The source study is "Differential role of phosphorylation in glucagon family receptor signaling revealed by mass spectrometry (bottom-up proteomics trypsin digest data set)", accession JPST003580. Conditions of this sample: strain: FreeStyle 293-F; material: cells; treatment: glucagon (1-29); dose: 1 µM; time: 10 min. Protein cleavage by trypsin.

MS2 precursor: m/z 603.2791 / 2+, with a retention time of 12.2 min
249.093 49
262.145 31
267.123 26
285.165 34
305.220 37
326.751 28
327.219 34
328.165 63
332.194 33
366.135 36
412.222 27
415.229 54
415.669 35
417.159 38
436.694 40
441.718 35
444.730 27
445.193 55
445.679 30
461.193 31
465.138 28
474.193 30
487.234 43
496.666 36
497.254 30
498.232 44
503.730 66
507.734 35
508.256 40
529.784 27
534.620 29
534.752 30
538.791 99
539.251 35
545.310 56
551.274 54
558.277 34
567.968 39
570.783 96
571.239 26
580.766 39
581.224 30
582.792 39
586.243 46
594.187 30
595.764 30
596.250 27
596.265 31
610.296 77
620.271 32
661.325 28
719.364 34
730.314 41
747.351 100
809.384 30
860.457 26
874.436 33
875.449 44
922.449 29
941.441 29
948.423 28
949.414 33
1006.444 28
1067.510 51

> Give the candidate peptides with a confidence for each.
[Carbamidomethyl]-AAQMHSGYQR, 0.85

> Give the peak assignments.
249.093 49 n/a
262.145 31 n/a
267.123 26 n/a
285.165 34 n/a
305.220 37 n/a
326.751 28 n/a
327.219 34 n/a
328.165 63 b3+
332.194 33 n/a
366.135 36 n/a
412.222 27 n/a
415.229 54 n/a
415.669 35 n/a
417.159 38 n/a
436.694 40 n/a
441.718 35 n/a
444.730 27 n/a
445.193 55 n/a
445.679 30 n/a
461.193 31 n/a
465.138 28 n/a
474.193 30 n/a
487.234 43 n/a
496.666 36 n/a
497.254 30 n/a
498.232 44 n/a
503.730 66 y8++
507.734 35 n/a
508.256 40 n/a
529.784 27 n/a
534.620 29 n/a
534.752 30 n/a
538.791 99 n/a
539.251 35 y9++
545.310 56 n/a
551.274 54 n/a
558.277 34 n/a
567.968 39 n/a
570.783 96 n/a
571.239 26 n/a
580.766 39 n/a
581.224 30 n/a
582.792 39 n/a
586.243 46 n/a
594.187 30 n/a
595.764 30 n/a
596.250 27 n/a
596.265 31 b5+
610.296 77 y5+
620.271 32 n/a
661.325 28 n/a
719.364 34 n/a
730.314 41 y6-NH3+
747.351 100 y6+
809.384 30 n/a
860.457 26 n/a
874.436 33 n/a
875.449 44 n/a
922.449 29 n/a
941.441 29 n/a
948.423 28 n/a
949.414 33 n/a
1006.444 28 y8+
1067.510 51 n/a

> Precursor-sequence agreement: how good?
The mass error is +2.4 ppm, as the calculated m/z is 603.2776.

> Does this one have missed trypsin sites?
Zero.